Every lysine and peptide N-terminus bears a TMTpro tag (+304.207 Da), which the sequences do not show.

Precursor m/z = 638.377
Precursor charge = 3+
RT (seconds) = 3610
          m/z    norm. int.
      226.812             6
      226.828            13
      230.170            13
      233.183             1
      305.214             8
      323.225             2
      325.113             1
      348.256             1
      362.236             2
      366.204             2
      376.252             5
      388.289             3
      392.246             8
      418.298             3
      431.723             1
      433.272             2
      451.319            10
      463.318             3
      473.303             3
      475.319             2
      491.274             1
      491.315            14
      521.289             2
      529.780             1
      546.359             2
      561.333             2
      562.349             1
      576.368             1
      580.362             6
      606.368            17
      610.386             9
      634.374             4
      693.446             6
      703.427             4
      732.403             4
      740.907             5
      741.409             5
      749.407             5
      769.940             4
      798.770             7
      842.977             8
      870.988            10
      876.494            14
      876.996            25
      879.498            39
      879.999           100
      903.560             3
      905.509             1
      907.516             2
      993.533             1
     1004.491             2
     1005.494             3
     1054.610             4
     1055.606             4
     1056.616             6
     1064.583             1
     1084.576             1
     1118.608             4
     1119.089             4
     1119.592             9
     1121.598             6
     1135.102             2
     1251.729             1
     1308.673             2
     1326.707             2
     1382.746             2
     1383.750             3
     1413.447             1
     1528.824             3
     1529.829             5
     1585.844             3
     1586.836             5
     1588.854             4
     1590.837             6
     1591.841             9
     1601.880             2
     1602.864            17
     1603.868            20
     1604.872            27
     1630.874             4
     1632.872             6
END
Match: AGQTSMIARLEK
Estimated confidence: probable
PTMs: only the fixed ones; Theoretical neutral mass: 1912.1061 Da; Explained intensity: 9%; Bond coverage: 9 of 11; Neutral mass: 1912.109 Da
What each peak is: y1 at 451.319, tag ion at 305.214, y2 at 580.362, y3 at 693.446, b1 at 376.252, b5 at 749.407, y5-NH3 at 903.560, b3 at 561.333, b2 at 433.272, y8 at 1251.729, y2-H2O at 562.349, a1 at 348.256, b7 at 993.533

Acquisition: Enzyme used for proteolysis: trypsin. Which instrument? Orbitrap Fusion Lumos.